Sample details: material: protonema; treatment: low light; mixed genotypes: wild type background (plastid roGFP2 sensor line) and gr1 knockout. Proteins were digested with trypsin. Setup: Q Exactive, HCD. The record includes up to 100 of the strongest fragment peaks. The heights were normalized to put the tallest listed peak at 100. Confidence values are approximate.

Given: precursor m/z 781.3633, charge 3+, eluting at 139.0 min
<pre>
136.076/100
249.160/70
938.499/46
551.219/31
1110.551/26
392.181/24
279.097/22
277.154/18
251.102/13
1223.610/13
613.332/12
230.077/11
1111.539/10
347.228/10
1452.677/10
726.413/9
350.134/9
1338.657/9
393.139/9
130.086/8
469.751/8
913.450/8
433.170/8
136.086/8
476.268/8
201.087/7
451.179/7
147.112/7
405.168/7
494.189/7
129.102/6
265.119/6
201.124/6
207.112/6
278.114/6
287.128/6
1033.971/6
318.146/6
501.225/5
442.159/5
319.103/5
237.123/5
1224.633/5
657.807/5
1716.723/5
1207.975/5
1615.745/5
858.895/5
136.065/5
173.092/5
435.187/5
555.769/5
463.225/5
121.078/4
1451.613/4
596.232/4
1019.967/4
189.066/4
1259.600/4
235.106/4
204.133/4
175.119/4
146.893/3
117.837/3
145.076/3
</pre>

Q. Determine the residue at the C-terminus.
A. It is lysine (K).

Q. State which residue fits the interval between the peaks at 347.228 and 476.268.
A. Spacing 129.040 -> glutamate (E), residue mass 129.043.

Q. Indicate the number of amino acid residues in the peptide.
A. 20 residues long.

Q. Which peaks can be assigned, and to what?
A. 129.102 is y1-H2O | 130.086 is y1-NH3 | 136.076 is immonium Y | 147.112 is y1 | 173.092 is internal AT | 201.124 is internal SL | 207.112 is internal YA-CO | 230.077 is internal ND | 235.106 is internal YA | 237.123 is internal TY-CO | 249.160 is a2 | 251.102 is internal YD-CO | 265.119 is internal TY | 277.154 is b2 | 278.114 is internal YN | 279.097 is internal YD | 347.228 is y3 | 350.134 is internal DYA | 392.181 is b3 | 393.139 is internal YND | 442.159 is internal YDY | 451.179 is internal DYAT | 469.751 is y8²⁺ | 476.268 is y4 | 494.189 is internal TYND | 555.769 is y10²⁺ | 613.332 is y5 | 726.413 is y6 | 858.895 is y15²⁺ | 938.499 is y8 | 1110.551 is y10 | 1223.610 is y11 | 1338.657 is y12 | 1452.677 is y13 | 1615.745 is y14

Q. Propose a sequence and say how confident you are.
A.
#1 IYDYATYNDLGDPDLHESLK [very high]

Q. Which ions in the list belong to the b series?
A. b2 and b3.

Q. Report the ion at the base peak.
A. m/z 136.076 is due to immonium Y, that is, the immonium ion of tyrosine.

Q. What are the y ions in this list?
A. y1, y3, y4, y5, y6, y8, y10, y11, y12, y13, y14 and y15.

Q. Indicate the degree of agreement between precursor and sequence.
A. A theoretical m/z of 781.3656 puts the error at -3.0 ppm.